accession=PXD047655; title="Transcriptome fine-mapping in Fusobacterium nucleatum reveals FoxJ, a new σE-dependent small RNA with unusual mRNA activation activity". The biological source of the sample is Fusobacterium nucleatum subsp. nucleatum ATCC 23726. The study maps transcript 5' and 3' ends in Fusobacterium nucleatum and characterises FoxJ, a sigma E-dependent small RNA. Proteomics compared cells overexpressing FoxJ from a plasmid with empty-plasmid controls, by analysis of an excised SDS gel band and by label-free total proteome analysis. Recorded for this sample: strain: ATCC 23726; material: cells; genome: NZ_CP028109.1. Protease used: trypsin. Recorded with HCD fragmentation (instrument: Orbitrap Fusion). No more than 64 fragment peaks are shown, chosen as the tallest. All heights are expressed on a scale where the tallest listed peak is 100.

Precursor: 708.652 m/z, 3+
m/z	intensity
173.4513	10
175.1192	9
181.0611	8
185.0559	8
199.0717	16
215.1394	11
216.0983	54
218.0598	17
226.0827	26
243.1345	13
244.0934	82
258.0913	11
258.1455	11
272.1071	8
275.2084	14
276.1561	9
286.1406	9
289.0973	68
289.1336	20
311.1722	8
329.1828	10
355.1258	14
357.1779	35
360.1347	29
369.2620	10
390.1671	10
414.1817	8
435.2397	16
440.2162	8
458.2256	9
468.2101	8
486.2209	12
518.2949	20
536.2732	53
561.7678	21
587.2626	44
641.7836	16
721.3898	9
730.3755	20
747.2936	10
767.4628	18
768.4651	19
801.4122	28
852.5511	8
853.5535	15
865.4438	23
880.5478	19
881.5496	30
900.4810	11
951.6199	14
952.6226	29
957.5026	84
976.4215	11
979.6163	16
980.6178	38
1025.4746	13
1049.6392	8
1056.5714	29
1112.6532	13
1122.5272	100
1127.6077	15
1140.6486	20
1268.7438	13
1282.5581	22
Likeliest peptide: NEIEADGLC(cam)PC(cam)GSGKPYEK
Match probability: 99%
Formula: C88H138N24O33S2; Calculated mass: 2122.9300 Da; Explained intensity: 42%; Backbone bonds with an ion: 10 of 18; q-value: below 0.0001; Organism: Fusobacterium nucleatum; Neutral mass: 2122.934 Da; Order not fixed by the main ion series: N1-E2, A5-L8, G12-S13, G14-K15, P16-Y17, E18-K19
Identified fragments:
173.4513	10	none
175.1192	9	none
181.0611	8	none
185.0559	8	none
199.0717	16	none
215.1394	11	none
216.0983	54	a2
218.0598	17	none
226.0827	26	b2-H2O
243.1345	13	none
244.0934	82	b2
258.0913	11	none
258.1455	11	y2-H2O
272.1071	8	none
275.2084	14	none
276.1561	9	y2
286.1406	9	internal-DGL
289.0973	68	none
289.1336	20	none
311.1722	8	none
329.1828	10	a3
355.1258	14	none
357.1779	35	b3
360.1347	29	none
369.2620	10	none
390.1671	10	internal-PYE
414.1817	8	none
435.2397	16	none
440.2162	8	none
458.2256	9	a4
468.2101	8	b4-H2O
486.2209	12	b4
518.2949	20	none
536.2732	53	y4
561.7678	21	y10²⁺
587.2626	44	internal-PC(cam)GSGK
641.7836	16	y11²⁺
721.3898	9	y6
730.3755	20	none
747.2936	10	none
767.4628	18	none
768.4651	19	none
801.4122	28	none
852.5511	8	none
853.5535	15	none
865.4438	23	y8
880.5478	19	none
881.5496	30	none
900.4810	11	none
951.6199	14	none
952.6226	29	none
957.5026	84	none
976.4215	11	none
979.6163	16	none
980.6178	38	none
1025.4746	13	y9
1049.6392	8	none
1056.5714	29	none
1112.6532	13	none
1122.5272	100	y10
1127.6077	15	none
1140.6486	20	none
1268.7438	13	none
1282.5581	22	y11
Apparently also in the isolation window: VIRPAMVIVC(cam)KK/2 at m/z 707.43, with y2 275.2084, b3 369.2620, y3 435.2397, b7 767.4628, b8 880.5478, b9 979.6163